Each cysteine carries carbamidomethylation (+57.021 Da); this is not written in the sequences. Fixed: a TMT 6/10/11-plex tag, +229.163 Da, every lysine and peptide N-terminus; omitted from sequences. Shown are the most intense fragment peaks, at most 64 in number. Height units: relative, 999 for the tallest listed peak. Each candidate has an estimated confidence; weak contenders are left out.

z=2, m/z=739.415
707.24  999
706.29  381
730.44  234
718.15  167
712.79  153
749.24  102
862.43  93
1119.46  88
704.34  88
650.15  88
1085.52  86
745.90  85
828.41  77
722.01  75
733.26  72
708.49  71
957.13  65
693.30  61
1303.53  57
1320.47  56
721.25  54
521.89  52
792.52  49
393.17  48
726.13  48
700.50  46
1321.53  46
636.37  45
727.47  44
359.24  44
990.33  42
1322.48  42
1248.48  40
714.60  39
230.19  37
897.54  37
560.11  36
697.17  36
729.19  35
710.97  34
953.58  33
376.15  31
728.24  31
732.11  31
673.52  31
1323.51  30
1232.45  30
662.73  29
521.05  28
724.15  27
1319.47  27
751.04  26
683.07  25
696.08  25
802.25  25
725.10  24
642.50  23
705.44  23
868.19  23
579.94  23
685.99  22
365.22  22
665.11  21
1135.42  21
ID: YQEVIQELAR - 99%
Elemental formula: C63[13C]4H109N16[15N]O20
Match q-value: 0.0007
Protein's organism: Mus musculus
Stretches of unproven order: none
Fragment assignments: y3 (359.24) | b1 (393.17) | b2 (521.05) | b3 (650.15) | a4 (721.25) | y6 (729.19) | parent-H2O++ (730.44) | b4-NH3 (732.11) | b4 (749.24) | y7 (828.41) | b5 (862.43) | b6 (990.33) | y9 (1085.52) | b7 (1119.46) | b8 (1232.45) | b9 (1303.53)

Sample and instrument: Biological source: Mus musculus. The proteins were cleaved with trypsin. The technique used to fragment the peptides was CID. Fragments were measured at unit resolution, so match them within 0.5 m/z.